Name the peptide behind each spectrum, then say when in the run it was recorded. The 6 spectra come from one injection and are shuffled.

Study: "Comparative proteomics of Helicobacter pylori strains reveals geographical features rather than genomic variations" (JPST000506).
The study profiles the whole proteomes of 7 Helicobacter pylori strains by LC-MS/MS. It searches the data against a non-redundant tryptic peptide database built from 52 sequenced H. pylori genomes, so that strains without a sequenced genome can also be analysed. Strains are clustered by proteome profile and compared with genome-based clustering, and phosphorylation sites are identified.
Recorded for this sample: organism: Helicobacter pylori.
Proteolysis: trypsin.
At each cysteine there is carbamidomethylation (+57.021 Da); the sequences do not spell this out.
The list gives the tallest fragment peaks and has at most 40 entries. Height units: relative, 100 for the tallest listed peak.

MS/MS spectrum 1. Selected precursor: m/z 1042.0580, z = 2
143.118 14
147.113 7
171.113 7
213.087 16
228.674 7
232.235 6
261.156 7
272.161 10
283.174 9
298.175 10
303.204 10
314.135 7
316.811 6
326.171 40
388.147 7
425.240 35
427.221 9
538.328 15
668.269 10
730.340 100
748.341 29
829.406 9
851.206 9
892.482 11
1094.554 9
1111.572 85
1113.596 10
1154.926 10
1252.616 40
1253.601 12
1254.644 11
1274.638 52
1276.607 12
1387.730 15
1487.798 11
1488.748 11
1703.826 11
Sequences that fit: {"GITPDIVIYPGKVPENENK": 0.99}
Annotation: 147.113 y1 | 261.156 y2 | 730.340 y6 | 829.406 y7 | 1111.572 y10 | 1274.638 y11 | 1387.730 y12 | 171.113 b2 | 272.161 b3 | 1094.554 y10-NH3 | 143.118 a2 | 213.087 int. PD | 283.174 int. PGK | 314.135 int. TPD | 326.171 int. PDI | 425.240 int. PDIV | 427.221 int. ITPD | 538.328 int. PDIVI
Recorded at 70.5 min

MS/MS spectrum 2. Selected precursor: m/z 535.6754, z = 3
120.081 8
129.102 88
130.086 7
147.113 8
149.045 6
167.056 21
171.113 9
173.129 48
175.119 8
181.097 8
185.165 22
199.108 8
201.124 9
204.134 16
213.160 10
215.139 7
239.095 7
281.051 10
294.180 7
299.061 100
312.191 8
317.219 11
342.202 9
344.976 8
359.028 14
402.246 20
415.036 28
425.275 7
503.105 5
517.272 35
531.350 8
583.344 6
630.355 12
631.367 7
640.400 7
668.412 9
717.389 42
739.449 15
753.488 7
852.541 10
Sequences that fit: {"SIKPTLLIAHTIIGK": 0.99}
Annotation: 147.113 y1 | 204.134 y2 | 317.219 y3 | 531.350 y5 | 668.412 y6 | 739.449 y7 | 201.124 b2 | 640.400 b6 | 753.488 b7 | 129.102 y1-H2O | 130.086 y1-NH3 | 312.191 b3-NH3 | 425.275 b8-NH3²⁺ | 173.129 a2
Recorded at 75.7 min

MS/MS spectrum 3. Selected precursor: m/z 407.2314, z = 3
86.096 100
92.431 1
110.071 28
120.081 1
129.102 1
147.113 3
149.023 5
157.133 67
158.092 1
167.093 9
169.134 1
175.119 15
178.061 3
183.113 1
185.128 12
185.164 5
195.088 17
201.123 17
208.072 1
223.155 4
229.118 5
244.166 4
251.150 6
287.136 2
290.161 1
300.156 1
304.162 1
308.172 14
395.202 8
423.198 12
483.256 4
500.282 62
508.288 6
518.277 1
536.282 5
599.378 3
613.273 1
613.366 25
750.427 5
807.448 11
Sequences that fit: {"ALDLGHLPVER": 0.99}
Annotation: 175.119 y1 | 304.162 y2 | 500.282 y4 | 613.366 y5 | 750.427 y6 | 807.448 y7 | 518.277 y9²⁺ | 185.128 b2 | 300.156 b3 | 158.092 y1-NH3 | 287.136 y2-NH3 | 483.256 y4-NH3 | 157.133 a2 | 167.093 int. GH-CO | 195.088 int. GH | 201.123 int. LD-CO | 223.155 int. HL-CO | 229.118 int. LD | 251.150 int. HL | 308.172 int. LGH | 423.198 int. DLGH | 86.096 imm L/I | 110.071 imm H
Recorded at 46.0 min

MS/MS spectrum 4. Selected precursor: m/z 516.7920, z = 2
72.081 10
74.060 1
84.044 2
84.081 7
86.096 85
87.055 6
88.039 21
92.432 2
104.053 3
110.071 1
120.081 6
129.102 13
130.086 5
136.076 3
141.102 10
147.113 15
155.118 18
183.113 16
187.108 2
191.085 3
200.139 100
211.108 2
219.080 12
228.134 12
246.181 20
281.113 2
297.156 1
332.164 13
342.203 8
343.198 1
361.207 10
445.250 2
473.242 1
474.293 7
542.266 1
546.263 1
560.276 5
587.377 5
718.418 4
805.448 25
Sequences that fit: {"NISMLLDVK": 0.99}
Annotation: 147.113 y1 | 246.181 y2 | 361.207 y3 | 474.293 y4 | 587.377 y5 | 718.418 y6 | 805.448 y7 | 228.134 b2 | 129.102 y1-H2O | 130.086 y1-NH3 | 343.198 y3-H2O | 211.108 b2-NH3 | 297.156 b3-H2O | 542.266 b5-NH3 | 87.055 a1 | 200.139 a2 | 191.085 int. SM-CO | 219.080 int. SM | 332.164 int. ISM | 342.203 int. LLD | 445.250 int. ISML | 473.242 int. MLLD | 72.081 imm V | 84.081 imm K-NH3 | 86.096 imm L/I | 88.039 imm D | 104.053 imm M
Recorded at 93.5 min

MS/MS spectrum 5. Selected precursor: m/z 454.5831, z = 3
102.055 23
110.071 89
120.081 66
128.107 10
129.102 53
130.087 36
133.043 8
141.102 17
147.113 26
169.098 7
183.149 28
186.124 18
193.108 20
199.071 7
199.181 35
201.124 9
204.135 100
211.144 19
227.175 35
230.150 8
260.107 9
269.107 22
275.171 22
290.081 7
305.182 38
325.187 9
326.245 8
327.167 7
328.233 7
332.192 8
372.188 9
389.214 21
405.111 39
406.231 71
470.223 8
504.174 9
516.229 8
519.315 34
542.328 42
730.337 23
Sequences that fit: {"ILVCEDIITTGK": 0.99}
Annotation: 147.113 y1 | 204.135 y2 | 305.182 y3 | 406.231 y4 | 519.315 y5 | 227.175 b2 | 326.245 b3 | 129.102 y1-H2O | 130.087 y1-NH3 | 186.124 y2-H2O | 199.181 a2 | 504.174 int. VCED | 102.055 imm E | 133.043 imm C(cam)
Recorded at 57.9 min

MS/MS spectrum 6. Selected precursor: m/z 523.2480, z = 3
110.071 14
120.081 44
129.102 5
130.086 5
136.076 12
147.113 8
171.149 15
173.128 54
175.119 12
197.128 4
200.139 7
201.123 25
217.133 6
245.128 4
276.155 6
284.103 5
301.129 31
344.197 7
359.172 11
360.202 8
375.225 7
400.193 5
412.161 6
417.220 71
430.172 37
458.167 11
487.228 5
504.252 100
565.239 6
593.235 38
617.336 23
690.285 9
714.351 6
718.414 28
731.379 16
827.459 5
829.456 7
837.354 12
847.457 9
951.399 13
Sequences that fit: {"YHEYPFNLSGGQR": 0.99}
Annotation: 175.119 y1 | 360.202 y3 | 417.220 y4 | 504.252 y5 | 617.336 y6 | 731.379 y7 | 301.129 b2 | 430.172 b3 | 593.235 b4 | 690.285 b5 | 837.354 b6 | 951.399 b7 | 400.193 y4-NH3 | 487.228 y5-NH3 | 714.351 y7-NH3 | 412.161 b3-H2O | 565.239 a4 | 173.128 int. LS-CO | 201.123 int. LS | 217.133 int. PF-CO | 245.128 int. PF | 359.172 int. PFN | 110.071 imm H | 120.081 imm F | 136.076 imm Y
Recorded at 18.9 min